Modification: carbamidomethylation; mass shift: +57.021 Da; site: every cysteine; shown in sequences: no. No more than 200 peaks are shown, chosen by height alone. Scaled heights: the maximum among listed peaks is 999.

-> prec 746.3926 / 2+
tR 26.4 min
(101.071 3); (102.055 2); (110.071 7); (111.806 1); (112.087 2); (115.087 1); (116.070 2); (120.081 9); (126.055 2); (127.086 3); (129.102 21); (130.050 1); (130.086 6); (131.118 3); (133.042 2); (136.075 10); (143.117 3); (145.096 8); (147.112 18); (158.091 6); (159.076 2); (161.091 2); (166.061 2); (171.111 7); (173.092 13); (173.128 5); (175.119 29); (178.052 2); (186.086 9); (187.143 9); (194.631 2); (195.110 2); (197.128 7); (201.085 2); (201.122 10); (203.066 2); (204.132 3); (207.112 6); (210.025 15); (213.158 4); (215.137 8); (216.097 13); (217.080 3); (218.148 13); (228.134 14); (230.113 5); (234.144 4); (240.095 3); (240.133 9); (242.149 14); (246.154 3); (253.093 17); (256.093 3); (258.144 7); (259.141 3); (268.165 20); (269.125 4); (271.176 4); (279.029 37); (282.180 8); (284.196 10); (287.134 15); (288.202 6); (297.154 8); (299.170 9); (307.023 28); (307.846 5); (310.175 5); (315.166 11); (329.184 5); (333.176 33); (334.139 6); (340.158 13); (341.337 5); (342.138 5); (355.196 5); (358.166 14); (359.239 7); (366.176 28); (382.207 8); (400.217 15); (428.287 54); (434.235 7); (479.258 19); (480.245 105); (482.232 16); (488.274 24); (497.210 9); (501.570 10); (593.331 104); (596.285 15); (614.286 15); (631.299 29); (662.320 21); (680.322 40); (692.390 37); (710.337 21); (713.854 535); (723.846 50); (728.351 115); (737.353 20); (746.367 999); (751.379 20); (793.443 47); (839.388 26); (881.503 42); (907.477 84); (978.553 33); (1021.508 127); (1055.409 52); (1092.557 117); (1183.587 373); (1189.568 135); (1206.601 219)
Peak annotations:
147.112 → y1
333.176 → y3
480.245 → y4
593.331 → y5
692.390 → y6
793.443 → y7
907.477 → y8
1021.508 → y9
1092.557 → y10
1206.601 → y11
173.092 → b2
400.217 → b4
129.102 → y1-H2O
130.086 → y1-NH3
315.166 → y3-H2O
1189.568 → y11-NH3
268.165 → b3-H2O
382.207 → b4-H2O
145.096 → a2
299.170 → internal-INA
334.139 → internal-FAD
120.081 → imm(F)
Best match: ATINANNTVLFADK
Posterior probability: 0.99
Mods: none | Theoretical neutral mass: 1490.7729 Da | Explained intensity: 27% | Bonds covered: 11 of 13 | Source protein: Uncharacterized protein (PPAR00522_LOCUS17407, A0A7S0VAL2) | Residues: 347-360 | Stretches of unproven order: A1-T2, A12-D13

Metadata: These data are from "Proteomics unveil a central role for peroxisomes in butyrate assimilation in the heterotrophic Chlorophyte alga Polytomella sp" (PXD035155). Species: Polytomella sp. SAG 198.80. Sample details: strain: SAG 198.80; material: cells; medium: HBP medium with butyrate (1 gC/L); time: exponential growth phase. Cleaved with trypsin. The peptides were measured on Q Exactive HF.